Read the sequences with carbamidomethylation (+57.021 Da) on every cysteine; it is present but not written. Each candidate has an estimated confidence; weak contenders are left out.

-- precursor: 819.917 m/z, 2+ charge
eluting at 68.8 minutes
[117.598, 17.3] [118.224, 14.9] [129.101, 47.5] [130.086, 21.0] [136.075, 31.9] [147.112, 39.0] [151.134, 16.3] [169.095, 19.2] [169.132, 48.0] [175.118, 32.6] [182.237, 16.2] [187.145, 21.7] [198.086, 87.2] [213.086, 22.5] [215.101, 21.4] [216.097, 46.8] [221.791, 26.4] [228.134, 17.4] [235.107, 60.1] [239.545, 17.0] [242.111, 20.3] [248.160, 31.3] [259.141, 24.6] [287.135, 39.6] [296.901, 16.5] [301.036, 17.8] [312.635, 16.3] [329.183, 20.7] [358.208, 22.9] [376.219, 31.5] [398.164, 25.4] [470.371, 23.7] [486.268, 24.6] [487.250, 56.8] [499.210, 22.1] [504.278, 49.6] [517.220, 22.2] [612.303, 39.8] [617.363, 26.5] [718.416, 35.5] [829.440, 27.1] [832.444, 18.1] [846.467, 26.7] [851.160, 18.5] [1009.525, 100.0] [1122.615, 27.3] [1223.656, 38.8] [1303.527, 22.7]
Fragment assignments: 147.112 -> y(1); 248.160 -> y(2); 376.219 -> y(3); 504.278 -> y(4); 617.363 -> y(5); 718.416 -> y(6); 846.467 -> y(7); 1009.525 -> y(8); 1122.615 -> y(9); 1223.656 -> y(10); 216.097 -> b(3); 287.135 -> b(4); 517.220 -> b(6); 129.101 -> y(1)-H2O; 130.086 -> y(1)-NH3; 358.208 -> y(3)-H2O; 486.268 -> y(4)-H2O; 487.250 -> y(4)-NH3; 829.440 -> y(7)-NH3; 198.086 -> b(3)-H2O; 398.164 -> b(5)-H2O; 499.210 -> b(6)-H2O; 612.303 -> b(7)-H2O; 259.141 -> a(4); 136.075 -> imm Y
Proposed peptide: GSAAETLYQTIQQTK (confidence 99%)
Modified residues: none
Elemental formula: C70H115N19O26
Calculated monoisotopic mass: 1637.8261 Da
Bond coverage: 12 of 14
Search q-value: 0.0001
Protein match: Type 2 DNA topoisomerase 6 subunit B (top6B, A0A0K2GCK6)
Location: 337-351
Protein's organism: Nitrospira moscoviensis
Residues whose order the peaks leave open: G1-A3

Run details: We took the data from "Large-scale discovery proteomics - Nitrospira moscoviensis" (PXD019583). Origin (species): Nitrospira moscoviensis. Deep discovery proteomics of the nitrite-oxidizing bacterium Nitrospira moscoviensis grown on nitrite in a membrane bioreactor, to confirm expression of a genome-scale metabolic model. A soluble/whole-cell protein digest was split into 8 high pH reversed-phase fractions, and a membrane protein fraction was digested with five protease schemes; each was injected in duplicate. Conditions of this sample: run type: fraction series; strain: M-1; genome: NZ_CP011801.1; material: cells; medium: NOB mineral salts medium with nitrite; setting: membrane bioreactor, steady state; extract: soluble protein fraction, high pH reversed-phase fractionated; fraction: high pH fraction 4. Proteins were cut into peptides with trypsin. Instrument of acquisition: Q Exactive.